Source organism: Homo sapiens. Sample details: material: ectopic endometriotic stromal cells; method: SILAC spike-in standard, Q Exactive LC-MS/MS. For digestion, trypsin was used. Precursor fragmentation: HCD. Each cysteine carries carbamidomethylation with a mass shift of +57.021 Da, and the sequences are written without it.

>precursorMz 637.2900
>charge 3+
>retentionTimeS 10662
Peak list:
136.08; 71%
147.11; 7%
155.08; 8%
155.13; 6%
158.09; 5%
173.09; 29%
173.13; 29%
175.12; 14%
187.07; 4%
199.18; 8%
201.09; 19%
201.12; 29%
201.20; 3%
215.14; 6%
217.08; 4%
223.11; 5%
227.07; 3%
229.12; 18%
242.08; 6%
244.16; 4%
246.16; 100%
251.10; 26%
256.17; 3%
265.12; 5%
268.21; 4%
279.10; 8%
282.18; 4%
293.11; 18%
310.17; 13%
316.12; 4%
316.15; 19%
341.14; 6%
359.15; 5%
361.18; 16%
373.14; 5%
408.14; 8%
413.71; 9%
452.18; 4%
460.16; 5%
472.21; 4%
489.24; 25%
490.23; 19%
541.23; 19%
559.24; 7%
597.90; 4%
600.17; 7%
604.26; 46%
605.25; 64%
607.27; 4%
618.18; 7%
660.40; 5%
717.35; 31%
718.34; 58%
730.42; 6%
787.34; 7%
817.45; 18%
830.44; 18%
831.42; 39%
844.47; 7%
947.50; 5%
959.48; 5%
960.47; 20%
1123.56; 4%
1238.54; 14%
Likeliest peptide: AEDGSVIDYELIDQ(deam)DAR
Estimated probability: 90%
Formula: C80H124N20O34; Calculated mass: 1908.8589 Da; Precursor mass error: -5.6 ppm; Explained intensity: 68%; Cleavages seen: 15 of 16; From protein: Annexin A2 (ANXA2, P07355); Residues: 180-196; Residues the ladder does not order: A1-E2
Assignments: 136.08 Imm-Y, 158.09 y1-NH3+, 173.09 a2+, 175.12 y1+, 187.07 int. DA, 201.09 b2+, 201.12 int. ID-CO, 229.12 int. ID, 246.16 y2+, 251.10 int. DY-CO, 265.12 int. YE-CO, 279.10 int. DY, 293.11 int. YE, 316.12 b3+, 359.15 int. DGSV, 361.18 y3+, 373.14 b4+, 408.14 int. DYE, 460.16 b5+, 472.21 y4-H2O+, 490.23 y4+, 541.23 b6-H2O+, 559.24 b6+, 605.25 y5+, 717.35 y12-NH3++, 718.34 y6+, 787.34 b8+, 831.42 y7+, 960.47 y8+, 1238.54 y10+